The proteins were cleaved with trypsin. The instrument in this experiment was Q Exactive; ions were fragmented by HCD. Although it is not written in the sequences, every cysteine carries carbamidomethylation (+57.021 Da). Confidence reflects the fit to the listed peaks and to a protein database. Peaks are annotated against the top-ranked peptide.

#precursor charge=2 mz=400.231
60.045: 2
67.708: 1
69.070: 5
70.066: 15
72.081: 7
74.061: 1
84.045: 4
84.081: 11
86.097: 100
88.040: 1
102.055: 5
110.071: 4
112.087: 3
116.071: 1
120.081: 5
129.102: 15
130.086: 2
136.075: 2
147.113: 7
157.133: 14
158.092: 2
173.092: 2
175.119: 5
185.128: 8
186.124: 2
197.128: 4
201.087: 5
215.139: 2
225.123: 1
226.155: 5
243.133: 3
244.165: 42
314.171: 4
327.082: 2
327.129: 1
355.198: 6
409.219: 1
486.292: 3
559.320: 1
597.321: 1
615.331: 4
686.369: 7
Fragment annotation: 147.113 -> y1, 244.165 -> y2, 486.292 -> y4, 615.331 -> y5, 686.369 -> y6, 185.128 -> b2, 314.171 -> b3, 129.102 -> y1-H2O, 130.086 -> y1-NH3, 226.155 -> y2-H2O, 355.198 -> y3-H2O, 597.321 -> y5-H2O, 157.133 -> a2, 173.092 -> int AE-CO, 201.087 -> int AE, 215.139 -> int EL-CO, 225.123 -> int EL-H2O, 243.133 -> int EL, 70.066 -> immonium P, 84.045 -> immonium E-H2O, 84.081 -> immonium K-NH3, 86.097 -> immonium L/I, 102.055 -> immonium E
Top hit: LAELEPK
Certainty: strong, 85%
Other candidates: IAELEPK - very weak, 15%
Chemical formula: C36H62N8O12
Calculated monoisotopic mass: 798.4487 Da
Explained intensity: 84%
Cleavages seen: 5 of 6
Neutral mass: 798.447 Da